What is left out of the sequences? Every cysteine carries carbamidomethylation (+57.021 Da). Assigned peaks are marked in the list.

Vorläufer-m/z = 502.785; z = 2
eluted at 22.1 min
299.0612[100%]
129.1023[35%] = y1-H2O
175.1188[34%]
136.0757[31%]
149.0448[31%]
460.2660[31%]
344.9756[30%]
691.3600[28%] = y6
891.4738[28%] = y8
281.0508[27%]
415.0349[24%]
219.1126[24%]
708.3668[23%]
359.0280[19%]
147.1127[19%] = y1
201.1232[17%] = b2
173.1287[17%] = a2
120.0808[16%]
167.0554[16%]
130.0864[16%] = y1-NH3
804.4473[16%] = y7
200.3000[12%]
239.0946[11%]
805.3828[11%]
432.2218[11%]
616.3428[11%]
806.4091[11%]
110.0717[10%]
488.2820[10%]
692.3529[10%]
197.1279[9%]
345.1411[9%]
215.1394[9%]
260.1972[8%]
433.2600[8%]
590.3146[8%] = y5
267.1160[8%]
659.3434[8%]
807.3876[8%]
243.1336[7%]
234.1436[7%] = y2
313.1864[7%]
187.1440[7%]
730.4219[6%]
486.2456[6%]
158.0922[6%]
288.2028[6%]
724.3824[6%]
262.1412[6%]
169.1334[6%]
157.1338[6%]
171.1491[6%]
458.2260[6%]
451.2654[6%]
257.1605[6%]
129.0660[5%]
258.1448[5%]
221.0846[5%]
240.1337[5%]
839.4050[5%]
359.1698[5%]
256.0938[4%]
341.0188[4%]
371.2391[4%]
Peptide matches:
  ISITENLSK (99%)
Calculated monoisotopic mass: 1003.5550 Da; Intensity explained: 21%; Measured neutral mass: 1003.555 Da; Order taken from the database: E5-L7

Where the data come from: Organism(s): Apis mellifera. The study asks why honey bees selected for royal jelly production raise far more queens, focusing on sensory differences in nurse bees. Antennal proteomes of nurse bees from unselected Italian bees and royal jelly bees (3 colonies each) were compared by label-free quantification. Peptides were produced with trypsin as the protease. Spectrometer: Q Exactive.